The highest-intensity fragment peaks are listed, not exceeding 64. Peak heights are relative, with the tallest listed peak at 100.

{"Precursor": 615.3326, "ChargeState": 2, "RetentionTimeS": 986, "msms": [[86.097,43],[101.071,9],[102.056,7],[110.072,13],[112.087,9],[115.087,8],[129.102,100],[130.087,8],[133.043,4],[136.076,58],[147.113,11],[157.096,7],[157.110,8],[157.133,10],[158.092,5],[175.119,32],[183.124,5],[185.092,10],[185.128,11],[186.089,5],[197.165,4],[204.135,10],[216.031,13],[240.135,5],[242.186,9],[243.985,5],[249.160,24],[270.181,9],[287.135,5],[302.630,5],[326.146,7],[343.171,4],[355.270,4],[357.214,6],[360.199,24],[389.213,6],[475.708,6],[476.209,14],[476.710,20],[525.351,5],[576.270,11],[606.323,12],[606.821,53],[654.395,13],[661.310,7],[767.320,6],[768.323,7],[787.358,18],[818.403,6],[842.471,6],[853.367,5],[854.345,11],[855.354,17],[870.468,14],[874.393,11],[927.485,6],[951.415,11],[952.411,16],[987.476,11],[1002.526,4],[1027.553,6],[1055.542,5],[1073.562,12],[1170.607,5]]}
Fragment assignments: y1 +R 175.12, y3 +GQ 360.20, y5 +SE 576.27, y7 +LE 818.40, y9 +AI 1002.53, y10 +A 1073.56, b5 525.35, b6 +E 654.40, b8 +SE 870.47, b9 +G 927.49, b10 +Q 1055.54, y1-H2O 157.11, y1-NH3 158.09, y3-NH3 343.17, a8 842.47, a10 1027.55, precursor-H2O++ 606.32, precursor-NH3++ 606.82, immonium L/I 86.10, immonium Q 101.07, immonium E 102.06, immonium R-NH3 112.09
Best hit: RAAILESEGQR, probability 0.99
Theoretical neutral mass: 1228.6524 Da; Intensity explained: 36%; Cleavages seen: 8 of 10; Protein: Stomatin protein 2 (EmuJ_000951400, A0A068YHZ2); Protein positions: 194-204; Precursor neutral mass: 1228.651 Da; Order taken from the database: A3-I4, S7-E8

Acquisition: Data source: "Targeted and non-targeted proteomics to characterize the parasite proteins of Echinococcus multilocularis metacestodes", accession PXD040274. The sample derives from Echinococcus multilocularis. Recorded for this sample: material: metacestode vesicle tissue; method: nanoLC C18, Q Exactive, data-dependent label-free. For digestion, trypsin was used. Fragmented by HCD.